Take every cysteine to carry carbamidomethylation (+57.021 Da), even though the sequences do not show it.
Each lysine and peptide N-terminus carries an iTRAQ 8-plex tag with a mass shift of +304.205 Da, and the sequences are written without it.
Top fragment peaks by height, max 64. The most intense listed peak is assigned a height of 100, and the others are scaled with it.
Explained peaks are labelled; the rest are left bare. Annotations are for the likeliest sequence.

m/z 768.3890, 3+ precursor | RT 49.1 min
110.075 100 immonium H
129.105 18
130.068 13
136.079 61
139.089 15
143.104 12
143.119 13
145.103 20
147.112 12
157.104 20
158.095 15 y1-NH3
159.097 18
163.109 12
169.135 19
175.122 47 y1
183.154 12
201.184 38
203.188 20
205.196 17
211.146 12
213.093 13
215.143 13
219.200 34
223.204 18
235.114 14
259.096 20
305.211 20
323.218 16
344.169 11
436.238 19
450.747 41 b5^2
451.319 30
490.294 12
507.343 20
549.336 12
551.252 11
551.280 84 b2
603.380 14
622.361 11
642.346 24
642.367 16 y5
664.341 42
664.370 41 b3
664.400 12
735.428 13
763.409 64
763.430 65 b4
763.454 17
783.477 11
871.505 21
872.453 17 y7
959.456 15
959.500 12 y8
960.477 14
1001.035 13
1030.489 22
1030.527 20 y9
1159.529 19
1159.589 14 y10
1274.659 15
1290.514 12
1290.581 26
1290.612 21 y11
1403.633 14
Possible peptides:
  MDIVHLMEASTEPLQER	firm, 99%
Mods: only the fixed ones; Theoretical neutral mass: 2302.1604 Da; Bonds covered: 11 of 16; Neutral mass: 2302.145 Da; Stretches of unproven order: M1-D2, T11-E12, P13-E16

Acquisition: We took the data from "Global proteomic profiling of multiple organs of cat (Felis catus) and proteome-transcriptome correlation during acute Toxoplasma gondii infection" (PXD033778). The specimen is from Felis catus. The sample was digested using trypsin. The instrument was TripleTOF 5600.